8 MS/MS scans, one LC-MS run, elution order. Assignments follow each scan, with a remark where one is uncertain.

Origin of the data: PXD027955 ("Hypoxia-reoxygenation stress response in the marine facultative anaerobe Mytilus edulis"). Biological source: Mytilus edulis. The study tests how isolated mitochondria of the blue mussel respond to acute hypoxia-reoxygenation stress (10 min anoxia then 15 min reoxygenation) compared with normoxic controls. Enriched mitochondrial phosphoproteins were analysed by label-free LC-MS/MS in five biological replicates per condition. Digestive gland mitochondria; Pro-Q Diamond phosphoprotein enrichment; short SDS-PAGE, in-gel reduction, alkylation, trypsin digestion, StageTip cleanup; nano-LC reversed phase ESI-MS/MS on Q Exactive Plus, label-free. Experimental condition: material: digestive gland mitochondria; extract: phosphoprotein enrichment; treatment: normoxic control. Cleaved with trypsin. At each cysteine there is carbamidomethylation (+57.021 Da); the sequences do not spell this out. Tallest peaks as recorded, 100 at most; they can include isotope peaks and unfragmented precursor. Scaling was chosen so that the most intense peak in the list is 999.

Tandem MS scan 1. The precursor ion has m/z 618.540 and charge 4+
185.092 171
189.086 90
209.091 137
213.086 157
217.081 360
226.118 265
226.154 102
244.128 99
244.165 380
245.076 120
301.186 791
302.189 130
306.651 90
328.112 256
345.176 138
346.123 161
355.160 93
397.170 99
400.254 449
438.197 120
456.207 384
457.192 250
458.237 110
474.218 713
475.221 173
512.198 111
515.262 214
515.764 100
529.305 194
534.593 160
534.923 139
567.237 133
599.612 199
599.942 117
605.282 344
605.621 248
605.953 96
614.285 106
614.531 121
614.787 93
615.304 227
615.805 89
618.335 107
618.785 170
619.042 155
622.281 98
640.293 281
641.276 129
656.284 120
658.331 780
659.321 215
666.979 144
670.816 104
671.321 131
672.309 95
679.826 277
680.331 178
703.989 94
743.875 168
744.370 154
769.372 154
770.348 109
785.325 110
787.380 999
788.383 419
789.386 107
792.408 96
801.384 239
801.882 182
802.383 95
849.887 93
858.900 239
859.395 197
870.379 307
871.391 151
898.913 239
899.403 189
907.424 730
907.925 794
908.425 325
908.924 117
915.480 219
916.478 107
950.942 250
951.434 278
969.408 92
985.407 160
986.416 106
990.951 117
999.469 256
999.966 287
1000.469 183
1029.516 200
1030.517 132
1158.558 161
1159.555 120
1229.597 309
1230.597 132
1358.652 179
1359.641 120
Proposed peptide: unidentified

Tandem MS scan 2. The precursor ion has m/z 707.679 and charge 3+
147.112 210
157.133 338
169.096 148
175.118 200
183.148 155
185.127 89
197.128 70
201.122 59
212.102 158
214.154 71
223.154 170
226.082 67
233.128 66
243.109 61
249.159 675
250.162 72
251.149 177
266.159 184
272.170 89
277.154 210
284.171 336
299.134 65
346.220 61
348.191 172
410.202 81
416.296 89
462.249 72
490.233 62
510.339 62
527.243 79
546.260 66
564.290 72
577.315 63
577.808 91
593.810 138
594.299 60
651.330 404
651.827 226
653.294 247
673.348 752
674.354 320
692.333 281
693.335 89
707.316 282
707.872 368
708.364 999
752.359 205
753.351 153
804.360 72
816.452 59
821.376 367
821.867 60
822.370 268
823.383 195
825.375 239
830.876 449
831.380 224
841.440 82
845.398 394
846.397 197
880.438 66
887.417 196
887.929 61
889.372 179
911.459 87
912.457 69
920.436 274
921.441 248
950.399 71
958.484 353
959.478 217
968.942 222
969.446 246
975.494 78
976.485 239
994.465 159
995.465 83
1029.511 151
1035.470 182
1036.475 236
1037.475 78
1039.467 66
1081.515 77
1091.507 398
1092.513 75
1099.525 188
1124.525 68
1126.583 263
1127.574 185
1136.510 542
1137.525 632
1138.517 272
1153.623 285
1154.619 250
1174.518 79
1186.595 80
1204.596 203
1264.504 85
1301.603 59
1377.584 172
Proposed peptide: M(ox)KDVYVQNPALGDPNSLDK as its M+1 isotope (confidence 95%)
Molecular formula: C91H146N24O32S; Protein: FNBP1 (MEDL_18823, A0A8S3R946)
Fragment ions: y1 (147.112); y4 (462.249); y6 (673.348); y8 (845.398); y9 (958.484); y10 (1029.511); y11 (1126.583); b4 (490.233); b5 (653.294); b6 (752.359); b8 (994.465); b9 (1091.507); b9++ (546.260); b15-NH3++ (821.376); int. PNS (299.134); int. PNSLD (527.243); y6 13C (674.354); y8 13C (846.397); b8 13C (995.465); b9 13C (1092.513)

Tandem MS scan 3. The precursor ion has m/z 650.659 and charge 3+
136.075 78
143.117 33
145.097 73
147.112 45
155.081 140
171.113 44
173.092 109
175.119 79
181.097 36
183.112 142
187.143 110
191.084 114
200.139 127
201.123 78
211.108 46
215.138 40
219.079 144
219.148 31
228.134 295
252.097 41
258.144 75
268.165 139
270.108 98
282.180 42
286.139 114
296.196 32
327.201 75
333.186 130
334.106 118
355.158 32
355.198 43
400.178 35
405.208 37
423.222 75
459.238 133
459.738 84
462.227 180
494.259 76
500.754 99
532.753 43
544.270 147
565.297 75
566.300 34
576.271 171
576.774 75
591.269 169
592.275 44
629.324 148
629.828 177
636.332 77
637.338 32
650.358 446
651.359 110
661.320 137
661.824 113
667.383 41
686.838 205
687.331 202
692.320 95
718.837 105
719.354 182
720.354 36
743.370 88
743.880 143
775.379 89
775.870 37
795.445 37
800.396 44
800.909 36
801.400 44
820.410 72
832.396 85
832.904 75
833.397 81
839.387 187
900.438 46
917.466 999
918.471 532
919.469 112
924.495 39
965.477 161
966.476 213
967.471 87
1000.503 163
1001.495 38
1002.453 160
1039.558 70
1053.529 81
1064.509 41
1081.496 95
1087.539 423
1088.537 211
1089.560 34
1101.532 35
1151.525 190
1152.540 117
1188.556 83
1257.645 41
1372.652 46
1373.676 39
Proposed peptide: ATLNLDGISM(ox)PTKEEGTR as its M+1 isotope (confidence 99%)
Molecular formula: C80H137N23O31S; Protein: DUOX (MEDL_49121, A0A8S3TS27)
Fragment ions: y1 (175.119); y3 (333.186); y4 (462.227); y5 (591.269); y6 (719.354); y7 (820.410); y8 (917.466); y8++ (459.238); y9 (1064.509); y9++ (532.753); y10 (1151.525); y10++ (576.271); y12++ (661.320); y13++ (718.837); y14++ (775.379); y15++ (832.396); b2 (173.092); y8-NH3 (900.438); y9-CH4SO (1000.503); y9-CH4SO++ (500.754); y10-CH4SO (1087.539); y10-CH4SO++ (544.270); y12-CH4SO (1257.645); y12-CH4SO++ (629.324); y13-CH4SO++ (686.838); b2-H2O (155.081); b3-H2O (268.165); b15-NH3++ (800.396); a2 (145.097); int. GIS (258.144); int. LDG (286.139); int. PTK (327.201); int. NLDG (400.178); y8++ 13C (459.738); y10++ 13C (576.774); y5 13C (592.275); y12-CH4SO++ 13C (629.828); y12++ 13C (661.824); y6 13C (720.354); y15++ 13C (832.904); y8 13C (918.471); y8 13C2 (919.469); y10-CH4SO 13C (1088.537)

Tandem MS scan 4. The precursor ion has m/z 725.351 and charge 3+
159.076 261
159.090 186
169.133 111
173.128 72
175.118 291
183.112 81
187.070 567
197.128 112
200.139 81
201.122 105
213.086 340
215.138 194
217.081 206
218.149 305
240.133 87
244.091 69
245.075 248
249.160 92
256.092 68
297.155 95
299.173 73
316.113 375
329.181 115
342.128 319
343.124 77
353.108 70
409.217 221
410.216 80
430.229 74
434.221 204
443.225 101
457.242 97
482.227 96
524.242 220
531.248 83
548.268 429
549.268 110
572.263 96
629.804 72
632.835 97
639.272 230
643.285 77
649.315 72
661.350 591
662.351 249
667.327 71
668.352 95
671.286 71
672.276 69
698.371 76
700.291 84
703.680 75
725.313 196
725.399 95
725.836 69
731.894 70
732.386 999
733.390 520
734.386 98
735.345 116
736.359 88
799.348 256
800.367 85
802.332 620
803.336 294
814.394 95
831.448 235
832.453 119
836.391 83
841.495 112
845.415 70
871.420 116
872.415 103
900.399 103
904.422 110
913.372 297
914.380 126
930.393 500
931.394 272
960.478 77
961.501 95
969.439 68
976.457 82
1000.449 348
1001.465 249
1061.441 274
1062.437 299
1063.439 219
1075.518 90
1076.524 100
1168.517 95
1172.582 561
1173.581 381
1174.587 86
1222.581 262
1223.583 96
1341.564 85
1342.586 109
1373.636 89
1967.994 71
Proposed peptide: ADELDGAKAEPDEVALNSEAK as its M+2 isotope (confidence 99%)
Molecular formula: C90H146N24O38; Protein: Spectrin beta chain (MEDL_33066, A0A8S3SNE2)
Fragment ions: y2 (218.149); y4 (434.221); y5 (548.268); y6 (661.350); y7 (732.386); y8 (831.448); y9 (960.478); y10 (1075.518); y11 (1172.582); b2 (187.070); b3 (316.113); b7 (672.276); b8 (800.367); b9 (871.420); b10 (1000.449); b13 (1341.564); b13++ (671.286); y2-H2O (200.139); y2-NH3 (201.122); y3-H2O (329.181); y5-NH3 (531.248); y19-H2O (1967.994); b18-H2O++ (904.422); b19-NH3++ (969.439); a2 (159.076); int. DGA (244.091); int. EPD (342.128); y5 13C (549.268); y6 13C (662.351); y7 13C (733.390); y8 13C (832.453); y10 13C (1076.524); y11 13C (1173.581); y11 13C2 (1174.587)

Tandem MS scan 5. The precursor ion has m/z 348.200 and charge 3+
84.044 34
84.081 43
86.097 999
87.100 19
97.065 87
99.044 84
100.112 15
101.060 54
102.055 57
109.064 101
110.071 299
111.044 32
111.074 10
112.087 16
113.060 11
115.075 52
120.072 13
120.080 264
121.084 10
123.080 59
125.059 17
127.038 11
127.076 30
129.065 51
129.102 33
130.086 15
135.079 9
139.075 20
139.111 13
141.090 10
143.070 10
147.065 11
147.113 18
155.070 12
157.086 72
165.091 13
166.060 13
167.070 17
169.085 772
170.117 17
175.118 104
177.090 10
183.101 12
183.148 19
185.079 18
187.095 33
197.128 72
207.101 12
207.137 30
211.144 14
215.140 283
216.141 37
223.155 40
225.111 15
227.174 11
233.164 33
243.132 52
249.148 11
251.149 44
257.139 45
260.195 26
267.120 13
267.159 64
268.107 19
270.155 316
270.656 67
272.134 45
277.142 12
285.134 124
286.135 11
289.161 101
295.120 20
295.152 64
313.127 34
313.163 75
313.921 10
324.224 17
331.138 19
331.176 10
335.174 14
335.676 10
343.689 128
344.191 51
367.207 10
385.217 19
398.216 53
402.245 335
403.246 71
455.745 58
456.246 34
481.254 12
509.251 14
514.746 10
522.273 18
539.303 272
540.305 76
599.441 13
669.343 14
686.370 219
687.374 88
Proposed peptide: LEIFHLNR as its M+1 isotope (confidence 99%)
Molecular formula: C48H76N14O12; Protein: DMBT1 (MEDL_47345, A0A8S3TWH2)
Fragment ions: y1 (175.118); y2 (289.161); y3 (402.245); y4 (539.303); y4++ (270.155); y5 (686.370); y5++ (343.689); b2 (243.132); y2-NH3 (272.134); y3-NH3 (385.217); y4-NH3 (522.273); y5-NH3 (669.343); y5-NH3++ (335.174); y7-H2O++ (455.745); a2 (215.140); int. HL-CO (223.155); int. HL (251.149); int. FH-CO (257.139); int. FH (285.134); int. IFH (398.216); E-H2O immonium (84.044); L/I immonium (86.097); E immonium (102.055); H immonium (110.071); R-NH3 immonium (112.087); F immonium (120.080); L/I immonium 13C (87.100); H immonium 13C (111.074); F immonium 13C (121.084); a2 13C (216.141); y4++ 13C (270.656); int. FH 13C (286.135); y5-NH3++ 13C (335.676); y5++ 13C (344.191); y3 13C (403.246); y7-H2O++ 13C (456.246); y4 13C (540.305); y5 13C (687.374)

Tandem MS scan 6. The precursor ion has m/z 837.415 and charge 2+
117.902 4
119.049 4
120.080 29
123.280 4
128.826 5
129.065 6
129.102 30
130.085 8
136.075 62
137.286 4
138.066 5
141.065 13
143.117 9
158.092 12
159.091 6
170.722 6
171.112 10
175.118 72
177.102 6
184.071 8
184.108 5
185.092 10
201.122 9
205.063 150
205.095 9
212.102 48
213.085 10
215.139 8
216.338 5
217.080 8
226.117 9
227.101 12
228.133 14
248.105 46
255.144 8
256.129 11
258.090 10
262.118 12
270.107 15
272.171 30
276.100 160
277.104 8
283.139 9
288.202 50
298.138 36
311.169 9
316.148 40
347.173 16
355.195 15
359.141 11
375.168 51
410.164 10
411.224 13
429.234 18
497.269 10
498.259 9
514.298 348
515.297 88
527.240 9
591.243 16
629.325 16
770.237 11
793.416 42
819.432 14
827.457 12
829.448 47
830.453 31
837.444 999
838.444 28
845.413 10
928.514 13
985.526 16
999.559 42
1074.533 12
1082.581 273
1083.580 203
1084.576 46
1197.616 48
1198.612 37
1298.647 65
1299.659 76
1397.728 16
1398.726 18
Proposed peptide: M(ox)GAVTDPSAVVDPELR as its M+1 isotope (confidence 99%)
Molecular formula: C70H117N19O26S; Protein: Alcohol dehydrogenase [acceptor],Oxygen-dependent choline dehydrogenase,Choline oxidase (MEDL_24238, A0A8S3RL56)
Fragment ions: y1 (175.118); y2 (288.202); y4 (514.298); y5 (629.325); y7 (827.457); y9 (985.526); y10 (1082.581); y11 (1197.616); y12 (1298.647); y13 (1397.728); b2 (205.063); b3 (276.100); b4 (375.168); b6 (591.243); y1-NH3 (158.092); y4-NH3 (497.269); b2-CH4SO (141.065); b3-CH4SO (212.102); b3-H2O (258.090); b4-CH4SO (311.169); b6-CH4SO (527.240); a3 (248.105); a4 (347.173); int. GA (129.065); int. AV-CO (143.117); int. AV (171.112); int. PS (185.092); int. VT (201.122); int. DP (213.085); int. TD (217.080); int. PE (227.101); int. GAV (228.133); int. PSA (256.129); int. VTD-H2O (298.138); int. VTD (316.148); int. PSAV (355.195); int. VVDP (411.224); b3 13C (277.104); y4 13C (515.297); y10 13C (1083.580); y10 13C2 (1084.576); y11 13C (1198.612); y12 13C (1299.659); y13 13C (1398.726)

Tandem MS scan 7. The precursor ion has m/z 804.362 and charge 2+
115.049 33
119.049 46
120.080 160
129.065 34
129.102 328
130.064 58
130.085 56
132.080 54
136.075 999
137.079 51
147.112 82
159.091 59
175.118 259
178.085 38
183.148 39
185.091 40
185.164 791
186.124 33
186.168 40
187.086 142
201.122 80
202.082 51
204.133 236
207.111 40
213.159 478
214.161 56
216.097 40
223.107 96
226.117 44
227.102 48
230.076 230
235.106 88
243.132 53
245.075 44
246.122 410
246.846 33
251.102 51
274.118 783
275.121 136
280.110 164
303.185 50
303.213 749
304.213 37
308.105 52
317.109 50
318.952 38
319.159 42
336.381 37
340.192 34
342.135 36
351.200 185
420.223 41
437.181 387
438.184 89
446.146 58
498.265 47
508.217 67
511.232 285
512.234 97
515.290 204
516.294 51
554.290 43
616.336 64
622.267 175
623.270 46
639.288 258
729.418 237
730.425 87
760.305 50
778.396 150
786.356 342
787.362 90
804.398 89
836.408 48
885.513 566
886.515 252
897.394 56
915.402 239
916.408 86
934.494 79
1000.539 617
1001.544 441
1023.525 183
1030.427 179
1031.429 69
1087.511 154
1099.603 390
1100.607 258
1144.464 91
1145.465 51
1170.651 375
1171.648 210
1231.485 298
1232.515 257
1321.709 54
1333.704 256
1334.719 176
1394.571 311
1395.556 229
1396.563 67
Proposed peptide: LVYSNDEFQCFGK as its M+1 isotope (confidence 99%)
Molecular formula: C72H103N17O23S
Fragment ions: y1 (147.112); y2 (204.133); y3 (351.200); y4 (511.232); y5 (639.288); y6 (786.356); y7 (915.402); y8 (1030.427); y9 (1144.464); y10 (1231.485); y11 (1394.571); b2 (213.159); y1-H2O (129.102); y1-NH3 (130.085); y2-H2O (186.124); y5-NH3 (622.267); y7-H2O (897.394); a2 (185.164); int. SND (317.109); F immonium (120.080); Y immonium (136.075); Y immonium 13C (137.079); a2 13C (186.168); b2 13C (214.161); y4 13C (512.234); y5-NH3 13C (623.270); y6 13C (787.362); y7 13C (916.408); y8 13C (1031.429); y9 13C (1145.465)

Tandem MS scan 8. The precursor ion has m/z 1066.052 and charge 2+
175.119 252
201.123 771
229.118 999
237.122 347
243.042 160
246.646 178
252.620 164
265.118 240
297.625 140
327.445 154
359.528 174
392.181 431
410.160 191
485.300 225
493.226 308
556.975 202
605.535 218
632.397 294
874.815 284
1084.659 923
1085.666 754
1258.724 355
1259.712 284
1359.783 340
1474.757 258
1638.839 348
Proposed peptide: DIYTYDTSSPELLTLTAVK as its M+1 isotope (confidence 90%)
Molecular formula: C96H152N20O34; Protein: Nodal modulator 3,Nodal modulator 1,Nodal modulator 2 (MEDL_1484, A0A8S3PQE1)
Fragment ions: y6 (632.397); y10 (1084.659); y12 (1258.724); y13 (1359.783); b2 (229.118); b3 (392.181); b4 (493.226); y9-H2O++ (485.300); a2 (201.123); int. YT-CO (237.122); int. YT (265.118); y10 13C (1085.666)